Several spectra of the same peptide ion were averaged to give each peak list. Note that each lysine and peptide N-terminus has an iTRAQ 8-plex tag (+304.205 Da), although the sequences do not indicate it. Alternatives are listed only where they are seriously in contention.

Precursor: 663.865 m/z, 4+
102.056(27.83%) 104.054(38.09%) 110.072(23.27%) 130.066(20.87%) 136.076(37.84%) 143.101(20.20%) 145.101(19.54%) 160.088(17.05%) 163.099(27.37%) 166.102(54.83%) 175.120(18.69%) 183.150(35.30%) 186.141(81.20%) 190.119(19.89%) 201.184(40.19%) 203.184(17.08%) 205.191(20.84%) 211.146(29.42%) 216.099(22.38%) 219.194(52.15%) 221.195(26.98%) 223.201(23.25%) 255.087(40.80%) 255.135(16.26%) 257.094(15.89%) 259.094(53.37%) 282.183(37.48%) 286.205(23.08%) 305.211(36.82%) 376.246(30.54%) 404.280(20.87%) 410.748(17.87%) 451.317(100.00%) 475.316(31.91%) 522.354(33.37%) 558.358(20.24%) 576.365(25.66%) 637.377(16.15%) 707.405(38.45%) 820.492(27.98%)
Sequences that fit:
1) AVTMIAENLPLAVEDGSN[+0.9840]AK (confidence 75%)
2) AVTMIAEN[+0.9840]LPLAVEDGSNAK (confidence 10%)
Too few site-determining ions to place the modification firmly.
Protein match: Probable alcohol dehydrogenase (yiaY, P37686); Organism: Escherichia coli
Explained peaks (first sequence):
102.056  imm E
104.054  imm M
282.183  internal-PLA
305.211  cleaved tag
376.246  b(1)
451.317  y(1)
475.316  b(2)
522.354  y(2)
558.358  b(3)-18
576.365  b(3)
637.377  y(3)
707.405  b(4)
820.492  b(5)

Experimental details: Species: Escherichia coli. The fragments were produced by HCD.